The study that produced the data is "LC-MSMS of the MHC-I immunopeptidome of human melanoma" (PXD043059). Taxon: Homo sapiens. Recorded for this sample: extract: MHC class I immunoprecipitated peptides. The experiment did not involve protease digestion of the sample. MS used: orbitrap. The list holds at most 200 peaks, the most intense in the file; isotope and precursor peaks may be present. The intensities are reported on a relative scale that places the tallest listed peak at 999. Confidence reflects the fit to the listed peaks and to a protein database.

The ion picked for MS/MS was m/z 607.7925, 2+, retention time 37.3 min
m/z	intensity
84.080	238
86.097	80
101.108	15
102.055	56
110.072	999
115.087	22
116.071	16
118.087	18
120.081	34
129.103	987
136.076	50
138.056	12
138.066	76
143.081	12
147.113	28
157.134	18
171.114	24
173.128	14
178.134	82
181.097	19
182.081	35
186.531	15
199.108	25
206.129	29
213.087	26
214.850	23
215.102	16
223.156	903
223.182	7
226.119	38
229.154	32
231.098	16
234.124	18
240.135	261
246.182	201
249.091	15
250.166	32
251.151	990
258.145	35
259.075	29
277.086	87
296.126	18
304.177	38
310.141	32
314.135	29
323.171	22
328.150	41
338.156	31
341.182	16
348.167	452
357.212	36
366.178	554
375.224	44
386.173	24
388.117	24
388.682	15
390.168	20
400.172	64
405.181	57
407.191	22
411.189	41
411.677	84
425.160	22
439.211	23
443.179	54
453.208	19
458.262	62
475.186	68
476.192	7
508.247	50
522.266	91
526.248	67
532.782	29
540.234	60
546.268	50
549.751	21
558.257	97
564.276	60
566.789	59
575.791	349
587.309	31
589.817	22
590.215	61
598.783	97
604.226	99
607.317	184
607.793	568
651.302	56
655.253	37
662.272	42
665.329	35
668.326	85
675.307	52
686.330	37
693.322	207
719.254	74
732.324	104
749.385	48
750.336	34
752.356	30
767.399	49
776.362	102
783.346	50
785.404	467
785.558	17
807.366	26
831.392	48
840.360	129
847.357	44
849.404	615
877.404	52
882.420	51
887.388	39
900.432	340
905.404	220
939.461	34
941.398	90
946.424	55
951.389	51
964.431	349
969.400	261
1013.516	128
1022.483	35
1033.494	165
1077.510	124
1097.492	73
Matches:
  HLDPTEM[Oxidation]EKV, 0.99
Modifications: oxidation on M7; Molecular formula: C51H83N13O19S; Calculated monoisotopic mass: 1213.5649 Da; Intensity explained: 75%; Bonds covered: 9 of 9; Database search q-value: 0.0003; Taxon: Homo sapiens; Precursor neutral mass: 1213.570 Da; Order not fixed by the main ion series: none
Interpreted peaks: imm K-17 (84.080), imm L/I (86.097), imm K (101.108), imm E (102.055), imm H (110.072), y1 (118.087), int PT-28 (171.114), int PT-18 (181.097), int PT (199.108), int DP (213.087), a2 (223.156), y2-17 (229.154), int TE (231.098), int EK-18 (240.135), y2 (246.182), int EM[Oxidation]-28 (249.091), b2 (251.151), int EK (258.145), int EM[Oxidation]-18 (259.075), int EM[Oxidation] (277.086), int DPT-18 (296.126), int PTE-18 (310.141), int DPT (314.135), int PTE (328.150), b6-18^2+ (338.156), b3-18 (348.167), y3-18 (357.212), b3 (366.178), y3 (375.224), int M[Oxidation]EK (405.181), b7-18^2+ (411.677), int DPTE (443.179), y4-64 (458.262), int PTEM[Oxidation] (475.186), int PTEM[Oxidation] iso1 (476.192), y4 (522.266), b5-18 (546.268), b5 (564.276), parent-64^2+ (575.791), parent-18^2+ (598.783), int PTEM[Oxidation]E (604.226), parent^2+ (607.793), y5 (651.302), a6 (665.329), b6-18 (675.307), b6 (693.322), int PTEM[Oxidation]EK (732.324), y6 (752.356), b7-64 (776.362), y7-64 (785.404), y7-18 (831.392), b7 (840.360), y7 (849.404), y8-64 (900.432), b8-64 (905.404), y8-18 (946.424), b8-18 (951.389), y8 (964.431), b8 (969.400), y9-64 (1013.516), b9-64 (1033.494), y9 (1077.510), b9 (1097.492)